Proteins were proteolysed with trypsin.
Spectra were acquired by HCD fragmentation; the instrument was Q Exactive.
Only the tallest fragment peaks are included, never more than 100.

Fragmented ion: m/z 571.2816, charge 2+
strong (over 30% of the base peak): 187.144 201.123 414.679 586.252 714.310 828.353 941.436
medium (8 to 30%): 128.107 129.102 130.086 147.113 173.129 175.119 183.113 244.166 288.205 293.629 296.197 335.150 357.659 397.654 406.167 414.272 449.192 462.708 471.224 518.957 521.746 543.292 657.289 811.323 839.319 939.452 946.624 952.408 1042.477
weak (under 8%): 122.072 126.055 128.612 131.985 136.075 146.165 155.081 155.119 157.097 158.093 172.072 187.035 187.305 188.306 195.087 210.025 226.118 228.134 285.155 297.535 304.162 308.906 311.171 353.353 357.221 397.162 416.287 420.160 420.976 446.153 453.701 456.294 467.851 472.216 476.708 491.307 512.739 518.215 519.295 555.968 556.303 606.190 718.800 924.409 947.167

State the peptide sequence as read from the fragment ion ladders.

The precursor's neutral mass is 1140.549 Da, given m/z 571.2816 and charge 2+.

y series, reading in from the C-terminus, initial value water plus a proton (19.018):
y1 175.119: +156.101 = R
y2 335.150: +160.031 = C(+57.02)
y3 449.192: +114.042 = N
y4 586.252: +137.060 = H
y5 657.289: +71.037 = A
y6 714.310: +57.021 = G
y7 828.353: +114.043 = N
y8 941.436: +113.083 = L/I
y9 1042.477: +101.041 = T
Step from the final y ion to the whole peptide (MH+): 99.08 = V

Series: b; read from: N-terminus; start: a proton (1.007):
b2 201.123: +200.116 = a gap (could be L/I + S, or T + V, in either order)
b(n) 556.303: +355.180 = a gap, not read here

The peptide that matches is VTINGAHNC[Carbamidomethyl]R, with a calculated mass of 1140.546 Da. Telling L from I takes more than these masses.

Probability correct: 0.99
Identified fragments: y(7)+ = 828.353; y(6)+ = 714.310; y(8)+ = 941.436; y(4)+ = 586.252; y(7)++ = 414.679; b(2)+ = 201.123; a(2)+ = 173.129; y(1)+ = 175.119; y(3)+ = 449.192; y(8)++ = 471.224; y(7)-NH3+ = 811.323; b(2)-H2O+ = 183.113; y(5)+ = 657.289; y(8)-NH3++ = 462.708; b(3)-H2O+ = 296.197; y(9)++ = 521.746; y(7)-NH3++ = 406.167; y(9)+ = 1042.477; y(6)++ = 357.659; y(2)+ = 335.150; y(8)-NH3+ = 924.409; y(9)-H2O++ = 512.739; b(6)+ = 556.303; internal-ING = 285.155; internal-IN = 228.134; y(1)-NH3+ = 158.093; internal-NG = 172.072